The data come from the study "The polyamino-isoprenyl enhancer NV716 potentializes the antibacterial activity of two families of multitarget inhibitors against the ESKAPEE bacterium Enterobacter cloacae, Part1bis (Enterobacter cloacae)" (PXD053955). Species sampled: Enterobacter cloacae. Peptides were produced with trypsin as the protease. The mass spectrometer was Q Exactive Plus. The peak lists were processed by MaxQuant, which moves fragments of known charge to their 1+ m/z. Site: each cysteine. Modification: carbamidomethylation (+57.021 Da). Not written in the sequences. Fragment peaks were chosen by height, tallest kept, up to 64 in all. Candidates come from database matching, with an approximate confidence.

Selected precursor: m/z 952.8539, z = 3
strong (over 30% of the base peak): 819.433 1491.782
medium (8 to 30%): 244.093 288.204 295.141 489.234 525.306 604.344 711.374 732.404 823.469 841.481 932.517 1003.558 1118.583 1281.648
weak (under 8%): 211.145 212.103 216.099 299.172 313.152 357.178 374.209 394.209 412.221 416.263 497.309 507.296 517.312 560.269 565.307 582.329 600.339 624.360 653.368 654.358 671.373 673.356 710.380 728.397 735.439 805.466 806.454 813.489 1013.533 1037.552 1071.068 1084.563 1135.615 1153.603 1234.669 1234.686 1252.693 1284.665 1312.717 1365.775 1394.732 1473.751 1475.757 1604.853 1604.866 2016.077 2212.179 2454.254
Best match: QGITTVAGIPGGTVLPLYDALSQSTQIR
Confidence: near certain
PTMs: none
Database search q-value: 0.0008
Peaks accounted for: 211.145: internal IP | 212.103: internal PGG | 216.099: internal SQ | 288.204: y2 | 299.172: b3 | 313.152: internal PGGT | 374.209: internal PLY | 412.221: internal PGGTV | 416.263: y3 | 489.234: internal PLYD | 517.312: y4 | 525.306: internal PGGTVL | 560.269: internal PLYDA | 582.329: b6-H2O | 600.339: b6 | 604.344: y5 | 653.368: b7-H2O | 671.373: b7 | 673.356: internal PLYDAL | 710.380: b8-H2O | 711.374: b8-NH3 | 728.397: b8 | 732.404: y6 | 813.489: a9 | 819.433: y7 | 823.469: b9-H2O | 841.481: b9 | 932.517: y8 | 1003.558: y9 | 1118.583: y10 | 1135.615: b13-H2O | 1234.686: b14-H2O | 1252.693: b14 | 1281.648: y11 | 1365.775: b15 | 1394.732: y12 | 1491.782: y13 | 1604.866: y14 | 2016.077: y19